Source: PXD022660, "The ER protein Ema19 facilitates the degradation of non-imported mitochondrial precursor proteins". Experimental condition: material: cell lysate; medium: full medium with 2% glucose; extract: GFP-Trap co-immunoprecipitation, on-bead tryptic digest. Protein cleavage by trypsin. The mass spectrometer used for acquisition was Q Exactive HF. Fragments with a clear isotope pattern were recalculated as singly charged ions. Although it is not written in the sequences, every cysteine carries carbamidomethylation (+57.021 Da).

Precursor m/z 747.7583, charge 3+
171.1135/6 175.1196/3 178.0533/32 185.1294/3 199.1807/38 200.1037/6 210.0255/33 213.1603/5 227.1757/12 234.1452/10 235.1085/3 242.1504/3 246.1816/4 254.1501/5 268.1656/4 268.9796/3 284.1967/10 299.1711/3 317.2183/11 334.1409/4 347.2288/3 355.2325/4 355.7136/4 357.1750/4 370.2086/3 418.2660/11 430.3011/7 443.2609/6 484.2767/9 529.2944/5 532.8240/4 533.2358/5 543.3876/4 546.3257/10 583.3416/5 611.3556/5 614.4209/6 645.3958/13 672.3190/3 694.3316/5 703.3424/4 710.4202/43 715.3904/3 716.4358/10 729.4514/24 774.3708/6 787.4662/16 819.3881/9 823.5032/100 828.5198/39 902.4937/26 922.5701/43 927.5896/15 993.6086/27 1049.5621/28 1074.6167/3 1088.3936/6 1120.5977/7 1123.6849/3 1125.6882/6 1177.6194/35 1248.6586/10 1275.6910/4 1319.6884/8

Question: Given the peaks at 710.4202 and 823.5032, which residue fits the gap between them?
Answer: The two peaks differ by 113.0830; this matches leucine or isoleucine (L/I), residue mass 113.0841.

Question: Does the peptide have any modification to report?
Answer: None.

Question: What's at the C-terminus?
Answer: Lysine, i.e. K.

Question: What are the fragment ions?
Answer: 171.1135 (internal AV) | 185.1294 (internal AL) | 200.1037 (internal QA) | 213.1603 (internal VL) | 234.1452 (y2) | 242.1504 (internal VAA) | 268.1656 (internal PAV) | 284.1967 (internal AVL) | 299.1711 (internal AVQ) | 334.1409 (internal AFD) | 347.2288 (y3) | 355.2325 (internal LVAA) | 355.7136 (b7++) | 357.1750 (internal DAAV) | 370.2086 (internal AAVQ) | 418.2660 (y4) | 443.2609 (b4) | 529.2944 (y5-NH3) | 532.8240 (b11++) | 546.3257 (y5) | 611.3556 (b6) | 645.3958 (y6) | 710.4202 (b7) | 716.4358 (y7) | 787.4662 (y8) | 823.5032 (b8) | 902.4937 (y9) | 922.5701 (b9) | 993.6086 (b10) | 1049.5621 (y10) | 1120.5977 (y11) | 1177.6194 (y12) | 1248.6586 (y13) | 1319.6884 (y14)

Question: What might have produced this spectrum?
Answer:
  NSKLPAVLVAAGAFDAAVQALSK | 0.99

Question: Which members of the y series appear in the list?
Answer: y2, y3, y4, y5, y6, y7, y8, y9, y10, y11, y12, y13 and y14.